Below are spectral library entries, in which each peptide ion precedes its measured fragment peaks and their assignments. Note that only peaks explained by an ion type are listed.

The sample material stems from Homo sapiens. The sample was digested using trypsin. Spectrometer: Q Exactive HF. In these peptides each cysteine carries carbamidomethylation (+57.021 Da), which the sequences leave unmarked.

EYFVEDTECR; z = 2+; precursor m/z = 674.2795
120.08 100 [immonium F] | 136.08 19 [immonium Y] | 175.12 13 [y1] | 265.12 48 [a2]
293.11 15 [b2] | 565.24 15 [y4] | 680.27 17 [y5] | 809.31 50 [y6]
908.37 37 [y7] | 1055.44 34 [y8]
P(correct): 99%

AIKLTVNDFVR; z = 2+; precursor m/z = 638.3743
157.13 45 [a2] | 175.12 20 [y1] | 426.31 10 [b4] | 537.31 10 [y9-18^2]
546.31 21 [y9^2] | 749.39 20 [y6] | 963.53 100 [y8] | 1091.61 16 [y9]
P(correct): 99%

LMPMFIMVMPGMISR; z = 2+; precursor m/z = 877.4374
120.08 4 [immonium F] | 175.12 6 [y1] | 201.11 38 [int(MP-28)] | 217.14 25 [a2]
229.10 73 [int(MP)] | 233.16 5 [int(FI-28)] | 245.13 8 [b2] | 261.16 3 [int(FI)]
279.11 5 [int(MF)] | 342.18 4 [b3] | 376.17 78 [int(PMF)] | 392.20 4 [int(MFI)]
489.25 32 [y4-17] | 620.29 24 [b5] | 643.33 5 [y6-17] | 660.35 67 [y6]
719.36 5 [int(PMFIMV)] | 733.38 4 [b6] | 791.39 57 [y7] | 890.46 64 [y8]
1021.50 100 [y9] | 1134.58 51 [y10] | 1281.66 42 [y11] | 1412.69 8 [y12]
1509.73 24 [y13]
P(correct): 99%